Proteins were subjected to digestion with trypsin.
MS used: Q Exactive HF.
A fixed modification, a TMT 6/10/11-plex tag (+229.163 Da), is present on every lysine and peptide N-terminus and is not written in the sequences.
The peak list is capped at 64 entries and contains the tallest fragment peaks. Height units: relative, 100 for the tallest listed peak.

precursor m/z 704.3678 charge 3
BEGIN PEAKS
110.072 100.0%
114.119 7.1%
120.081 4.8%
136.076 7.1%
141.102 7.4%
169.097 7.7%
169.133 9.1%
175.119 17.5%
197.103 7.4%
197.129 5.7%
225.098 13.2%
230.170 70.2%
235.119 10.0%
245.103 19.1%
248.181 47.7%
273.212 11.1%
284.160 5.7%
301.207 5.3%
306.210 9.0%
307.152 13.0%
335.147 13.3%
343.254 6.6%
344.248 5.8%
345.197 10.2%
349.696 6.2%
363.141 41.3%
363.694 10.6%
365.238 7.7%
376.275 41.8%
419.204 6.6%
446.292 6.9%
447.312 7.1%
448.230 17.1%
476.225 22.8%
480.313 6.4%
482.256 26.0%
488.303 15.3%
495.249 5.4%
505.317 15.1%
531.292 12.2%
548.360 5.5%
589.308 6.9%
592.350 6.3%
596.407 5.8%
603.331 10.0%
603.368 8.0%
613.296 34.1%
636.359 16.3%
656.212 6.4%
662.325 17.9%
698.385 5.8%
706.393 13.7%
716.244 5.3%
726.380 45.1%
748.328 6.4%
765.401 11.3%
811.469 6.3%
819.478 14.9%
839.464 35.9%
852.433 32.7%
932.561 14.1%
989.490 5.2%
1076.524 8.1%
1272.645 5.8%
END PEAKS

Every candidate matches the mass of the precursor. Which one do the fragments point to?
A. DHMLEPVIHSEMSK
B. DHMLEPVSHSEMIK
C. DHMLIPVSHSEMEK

C
Matches (b and y ions) = 7 for A, 7 for B and 16 for C.

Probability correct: 99%
Peak identities: 376.275 (y1), 505.317 (y2), 636.359 (y3), 765.401 (y4), 852.433 (y5), 989.490 (y6), 495.249 (y6^2), 1076.524 (y7), 1272.645 (y9), 345.197 (b1), 482.256 (b2), 613.296 (b3), 307.152 (b3^2), 726.380 (b4), 363.694 (b4^2), 839.464 (b5), 698.385 (a4), 811.469 (a5), 169.133 (int(PV-CO)), 197.103 (int(SH-CO)), 197.129 (int(PV)), 225.098 (int(SH)), 284.160 (int(PVS)), 110.072 (H immonium), 230.170 (cleaved tag)